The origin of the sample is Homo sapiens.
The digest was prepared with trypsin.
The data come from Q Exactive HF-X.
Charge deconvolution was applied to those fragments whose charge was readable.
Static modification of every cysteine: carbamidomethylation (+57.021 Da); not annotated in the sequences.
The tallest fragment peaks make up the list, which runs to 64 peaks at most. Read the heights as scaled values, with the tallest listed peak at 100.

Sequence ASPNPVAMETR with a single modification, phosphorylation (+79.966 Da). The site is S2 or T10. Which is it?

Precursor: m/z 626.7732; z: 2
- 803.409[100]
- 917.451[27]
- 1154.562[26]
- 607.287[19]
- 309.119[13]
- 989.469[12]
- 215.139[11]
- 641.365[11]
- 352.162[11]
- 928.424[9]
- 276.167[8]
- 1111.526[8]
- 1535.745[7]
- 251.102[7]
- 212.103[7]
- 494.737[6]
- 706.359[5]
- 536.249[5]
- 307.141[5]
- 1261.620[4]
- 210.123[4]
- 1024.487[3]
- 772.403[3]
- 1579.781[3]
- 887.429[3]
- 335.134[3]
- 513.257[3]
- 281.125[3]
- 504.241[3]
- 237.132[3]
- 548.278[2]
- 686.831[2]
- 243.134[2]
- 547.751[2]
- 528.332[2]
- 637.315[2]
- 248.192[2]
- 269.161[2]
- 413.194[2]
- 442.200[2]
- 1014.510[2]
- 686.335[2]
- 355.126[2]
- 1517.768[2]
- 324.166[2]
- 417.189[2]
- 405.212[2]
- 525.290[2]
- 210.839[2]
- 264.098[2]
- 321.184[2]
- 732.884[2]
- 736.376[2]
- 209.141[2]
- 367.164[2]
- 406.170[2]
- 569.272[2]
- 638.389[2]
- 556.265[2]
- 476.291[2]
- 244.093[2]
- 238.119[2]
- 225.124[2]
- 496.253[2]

S2 bears the modification, and the peptide is AS[Phospho]PNPVAMETR. The evidence from y5 at 607.287, y7 at 803.409 and y8 at 917.451 fits S2 and not T10.

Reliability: 99%
Fragment annotation: 276.167 -> y2, 405.212 -> y3, 536.249 -> y4, 607.287 -> y5, 706.359 -> y6, 803.409 -> y7, 917.451 -> y8, 1014.510 -> y9, 238.119 -> b3-H3PO4, 352.162 -> b4-H3PO4, 548.278 -> b6-H3PO4, 212.103 -> int(PN)